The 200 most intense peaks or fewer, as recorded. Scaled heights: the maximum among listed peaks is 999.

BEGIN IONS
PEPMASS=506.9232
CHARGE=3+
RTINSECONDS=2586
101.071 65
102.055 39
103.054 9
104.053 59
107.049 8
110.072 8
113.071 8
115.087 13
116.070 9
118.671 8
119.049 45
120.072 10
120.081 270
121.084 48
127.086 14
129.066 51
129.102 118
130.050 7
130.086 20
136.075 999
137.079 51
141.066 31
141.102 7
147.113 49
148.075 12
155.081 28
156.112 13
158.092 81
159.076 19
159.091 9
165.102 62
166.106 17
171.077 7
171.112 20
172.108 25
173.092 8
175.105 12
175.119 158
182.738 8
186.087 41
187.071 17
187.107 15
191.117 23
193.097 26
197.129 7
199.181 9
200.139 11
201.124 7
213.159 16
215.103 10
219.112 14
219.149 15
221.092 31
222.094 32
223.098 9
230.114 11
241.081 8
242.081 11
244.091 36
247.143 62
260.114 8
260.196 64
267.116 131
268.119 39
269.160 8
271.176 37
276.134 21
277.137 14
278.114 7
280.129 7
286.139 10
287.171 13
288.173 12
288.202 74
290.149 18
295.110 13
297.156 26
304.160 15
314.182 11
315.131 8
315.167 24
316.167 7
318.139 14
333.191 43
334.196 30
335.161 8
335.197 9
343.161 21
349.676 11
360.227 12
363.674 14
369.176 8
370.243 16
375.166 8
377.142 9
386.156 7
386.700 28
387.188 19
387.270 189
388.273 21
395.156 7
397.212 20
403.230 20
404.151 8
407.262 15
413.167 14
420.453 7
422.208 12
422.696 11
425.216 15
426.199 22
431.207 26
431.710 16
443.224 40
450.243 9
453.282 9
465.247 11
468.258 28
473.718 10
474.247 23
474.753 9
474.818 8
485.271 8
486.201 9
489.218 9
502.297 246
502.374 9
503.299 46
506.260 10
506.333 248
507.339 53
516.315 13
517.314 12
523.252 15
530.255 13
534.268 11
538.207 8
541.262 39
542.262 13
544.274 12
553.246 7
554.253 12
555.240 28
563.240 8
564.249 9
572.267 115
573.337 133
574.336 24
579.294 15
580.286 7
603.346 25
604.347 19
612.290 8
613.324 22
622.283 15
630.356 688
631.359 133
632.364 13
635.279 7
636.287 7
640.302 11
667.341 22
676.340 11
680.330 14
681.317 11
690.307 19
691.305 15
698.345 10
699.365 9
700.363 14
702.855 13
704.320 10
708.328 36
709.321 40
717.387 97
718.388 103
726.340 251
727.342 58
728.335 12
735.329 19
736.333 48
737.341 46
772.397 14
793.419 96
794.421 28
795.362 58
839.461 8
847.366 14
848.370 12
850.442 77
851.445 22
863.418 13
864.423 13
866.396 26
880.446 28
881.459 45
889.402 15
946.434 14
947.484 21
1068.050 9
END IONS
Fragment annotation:
mz,ion
101.071,int(GA-CO)
102.055,immonium E
127.086,int(PG-CO)
129.066,int(GA)
136.075,immonium Y
137.079,immonium Y isotope
155.081,int(PG)
158.092,a2
159.076,int(AD-CO)
175.119,y1
186.087,b2
187.071,int(AD)
187.107,int(DV-CO)
193.097,int(GY-CO)
200.139,int(AK)
213.159,int(VL)
215.103,int(DV)
221.092,int(GY)
244.091,int(GAD)
271.176,y2-NH3
278.114,int(GYG)
286.139,int(ADV)
287.171,y5 2+
288.202,y2
297.156,b3-NH3
314.182,b3
335.161,b6 2+
343.161,int(GADV)
363.674,b7 2+
369.176,int(KEE-H2O)
370.243,y3-NH3
375.166,int(PGYG)
387.188,int(KEE)
387.270,y3
388.273,y3 isotope
397.212,y7 2+
413.167,int(EEPG)
425.216,b4-H2O
426.199,b4-NH3
443.224,b4
465.247,y9-H2O 2+
473.718,b9 2+
474.247,y9 2+
485.271,y4-NH3
502.297,y4
503.299,y4 isotope
530.255,y10-NH3 2+
544.274,a5
554.253,b5-H2O
555.240,b5-NH3
572.267,b5
573.337,y5
574.336,y5 isotope
613.324,y6-NH3
630.356,y6
631.359,y6 isotope
632.364,y6 2nd isotope
667.341,y12 2+
698.345,a7
702.855,y13 2+
708.328,b7-H2O
709.321,b7-NH3
726.340,b7
727.342,b7 isotope
793.419,y7
794.421,y7 isotope
850.442,y8
851.445,y8 isotope
889.402,b8
947.484,y9
Top hit: NAKEEPGYGADVLR
Conf.: high, 99%
Chemical formula: C65H103N19O23; Calculated monoisotopic mass: 1517.7474 Da; Bond coverage: 13 of 13; Residues whose order the peaks leave open: none

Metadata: The biological material was derived from Marchantia polymorpha. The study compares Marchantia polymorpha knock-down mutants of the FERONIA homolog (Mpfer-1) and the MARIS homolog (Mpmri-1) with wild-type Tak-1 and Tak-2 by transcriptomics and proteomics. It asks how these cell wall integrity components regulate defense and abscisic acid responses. The sample: run type: fraction series; material: thallus with rhizoids; pooled conditions: Tak-1, Tak-2, Mpfer-1, Mpmri-1; extract: strong cation exchange fractionation; fraction: SCX fraction 7. Protein cleavage by trypsin. How were the spectra acquired? On Q Exactive Plus, using HCD.